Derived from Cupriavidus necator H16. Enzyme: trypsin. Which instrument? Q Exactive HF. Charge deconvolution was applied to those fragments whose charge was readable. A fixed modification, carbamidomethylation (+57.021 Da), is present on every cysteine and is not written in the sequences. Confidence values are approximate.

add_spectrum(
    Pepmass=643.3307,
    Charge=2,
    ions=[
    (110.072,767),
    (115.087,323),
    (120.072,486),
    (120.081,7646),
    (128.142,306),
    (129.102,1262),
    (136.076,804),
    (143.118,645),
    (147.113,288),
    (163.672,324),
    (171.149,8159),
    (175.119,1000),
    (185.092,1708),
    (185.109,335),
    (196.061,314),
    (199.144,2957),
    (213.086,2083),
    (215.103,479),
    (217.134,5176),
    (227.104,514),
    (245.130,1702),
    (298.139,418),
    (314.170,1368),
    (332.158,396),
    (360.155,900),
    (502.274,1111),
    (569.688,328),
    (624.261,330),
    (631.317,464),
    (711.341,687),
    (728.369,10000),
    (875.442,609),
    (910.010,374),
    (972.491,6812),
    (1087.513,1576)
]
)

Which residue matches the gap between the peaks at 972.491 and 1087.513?
Observed 115.022, residue mass 115.027, matched to aspartate (D).

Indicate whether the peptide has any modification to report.
No, there is none to report.

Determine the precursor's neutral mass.
First m/z − 1.00728, then × 2: 1284.647 Da.

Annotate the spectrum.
[(175.119, "y1 +R"), (502.274, "y4 +AQQ"), (631.317, "y5 +E"), (728.369, "y6 +P"), (875.442, "y7 +F"), (972.491, "y8 +P"), (1087.513, "y9 +D"), (199.144, "b2 +VV"), (314.170, "b3 +D"), (711.341, "y6-NH3"), (171.149, "a2"), (185.092, "int(DP-CO)"), (213.086, "int(DP)"), (215.103, "int(VD)"), (217.134, "int(PF-CO)"), (227.104, "int(PE)"), (245.130, "int(PF)"), (298.139, "int(PEA)"), (360.155, "int(DPF)"), (120.081, "imm F")]

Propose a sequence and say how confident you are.
VVDPFPEAQQR (confidence 0.99)

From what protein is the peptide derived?
Pyrroline-5-carboxylate reductase (proC, Q0K740), residues 35 to 45.

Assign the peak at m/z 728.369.
m/z 728.369 corresponds to y6, i.e. the last 6 residues (PEAQQR), charge 1+.

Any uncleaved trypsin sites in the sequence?
The peptide contains none.